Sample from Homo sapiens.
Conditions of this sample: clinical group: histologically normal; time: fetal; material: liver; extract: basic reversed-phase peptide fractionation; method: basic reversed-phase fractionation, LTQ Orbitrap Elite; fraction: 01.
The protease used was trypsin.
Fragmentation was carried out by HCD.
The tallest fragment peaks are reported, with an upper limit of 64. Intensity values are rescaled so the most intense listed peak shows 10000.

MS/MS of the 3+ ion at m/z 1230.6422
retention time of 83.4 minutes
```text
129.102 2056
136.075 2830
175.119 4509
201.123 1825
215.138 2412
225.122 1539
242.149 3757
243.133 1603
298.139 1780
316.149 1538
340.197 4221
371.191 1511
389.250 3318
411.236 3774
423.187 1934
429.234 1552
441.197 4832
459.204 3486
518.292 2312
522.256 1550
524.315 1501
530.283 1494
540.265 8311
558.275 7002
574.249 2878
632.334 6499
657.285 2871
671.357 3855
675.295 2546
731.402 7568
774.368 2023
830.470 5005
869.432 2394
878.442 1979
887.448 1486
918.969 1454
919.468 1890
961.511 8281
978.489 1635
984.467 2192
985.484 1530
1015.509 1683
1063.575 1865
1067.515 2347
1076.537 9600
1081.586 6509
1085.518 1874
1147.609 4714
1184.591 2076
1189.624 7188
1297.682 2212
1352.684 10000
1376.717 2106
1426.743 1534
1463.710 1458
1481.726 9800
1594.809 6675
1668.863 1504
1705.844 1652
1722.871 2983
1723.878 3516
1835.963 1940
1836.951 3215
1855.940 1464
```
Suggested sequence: EIDTVLPNKAPPTYDTVLQLEYLDMVVNETLR 99%
PTMs: none | Intensity explained: 81% | Source protein: Cytochrome P450 3A7 (CYP3A7, P24462) | Protein's organism: Homo sapiens | Order not fixed by the main ion series: E1-I2, D3-T4, P7-A10, P11-T16, T30-L31
Labelled peaks:
ion	m/z
y1	175.119
y3	389.250
y4	518.292
y5	632.334
y6	731.402
y7	830.470
y8	961.511
y9	1076.537
y10	1189.624
y11	1352.684
y12	1481.726
y13	1594.809
y14	1722.871
y15	1835.963
b2	243.133
b4	459.204
b5	558.275
b6	671.357
b10	1081.586
b16(2+)	878.442
y12-18	1463.710
y14-17	1705.844
b2-18	225.122
b4-18	441.197
b5-18	540.265
b10-18	1063.575
b16-18(2+)	869.432
b17-18(2+)	918.969
b17-17(2+)	919.468
a2	215.138
a5	530.283
int. TV	201.123
int. LQ	242.149
int. DTV-18	298.139
int. DTV	316.149
int. PNK	340.197
int. QLE	371.191
int. PNKA	411.236
int. IDTV	429.234
int. PPTYD	574.249
int. PPTYDT	675.295
immonium Y	136.075
y14 13C	1723.878
y15 13C	1836.951